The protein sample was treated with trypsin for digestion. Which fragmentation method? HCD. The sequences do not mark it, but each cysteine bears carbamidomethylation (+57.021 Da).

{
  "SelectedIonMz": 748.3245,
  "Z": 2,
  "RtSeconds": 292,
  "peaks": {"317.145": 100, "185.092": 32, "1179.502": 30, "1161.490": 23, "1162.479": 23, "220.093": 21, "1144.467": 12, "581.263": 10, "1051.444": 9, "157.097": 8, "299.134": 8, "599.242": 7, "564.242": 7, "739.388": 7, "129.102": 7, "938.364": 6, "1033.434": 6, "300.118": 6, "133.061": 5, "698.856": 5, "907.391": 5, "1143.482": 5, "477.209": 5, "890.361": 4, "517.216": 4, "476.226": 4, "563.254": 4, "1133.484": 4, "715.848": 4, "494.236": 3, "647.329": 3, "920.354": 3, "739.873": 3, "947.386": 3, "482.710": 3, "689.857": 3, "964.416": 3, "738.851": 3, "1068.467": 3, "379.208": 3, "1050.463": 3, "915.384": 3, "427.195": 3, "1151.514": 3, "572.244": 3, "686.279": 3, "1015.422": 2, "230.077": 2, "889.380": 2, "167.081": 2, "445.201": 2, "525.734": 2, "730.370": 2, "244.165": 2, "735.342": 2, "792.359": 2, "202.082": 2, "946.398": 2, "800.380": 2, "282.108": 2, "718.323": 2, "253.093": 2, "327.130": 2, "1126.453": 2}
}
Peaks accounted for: {"y1": 133.061, "int(SP-CO)": 157.097, "int(SP-H2O)": 167.081, "int(SP)": 185.092, "y2-H2O": 202.082, "y2": 220.093, "int(GGD)": 230.077, "int(HD)": 253.093, "y3-H2O": 299.134, "y3-NH3": 300.118, "y3": 317.145, "int(PGGD)": 327.130, "b3": 379.208, "y4-H2O": 427.195, "y4": 445.201, "b4-H2O": 476.226, "b4-NH3": 477.209, "b10 2+": 482.710, "b4": 494.236, "b11-H2O 2+": 517.216, "b5-H2O": 563.254, "b5-NH3": 564.242, "b5": 581.263, "y7-H2O": 686.279, "b7-NH3": 718.323, "b7": 735.342, "b8": 792.359, "b9-H2O": 889.380, "b9-NH3": 890.361, "b9": 907.391, "y10": 915.384, "b10-H2O": 946.398, "b10-NH3": 947.386, "b10": 964.416, "b11-H2O": 1033.434, "b11": 1051.444, "a12": 1151.514, "b12-H2O": 1161.490, "b12-NH3": 1162.479, "b12": 1179.502}
Putative peptide: QIHDSPGGDGSQPSN - near certain, 99%
Formula: C59H90N20O26; Theoretical neutral mass: 1494.6335 Da; Mass error: +0.6 ppm; Intensity explained: 79%; Bond coverage: 11 of 14; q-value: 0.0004; Source protein: Ras-related protein Rab-11A (Rab11a, A0A2B4SIB5); Cleavage: one end was not made by the enzyme; Residues whose order the peaks leave open: Q1-H3, P6-G7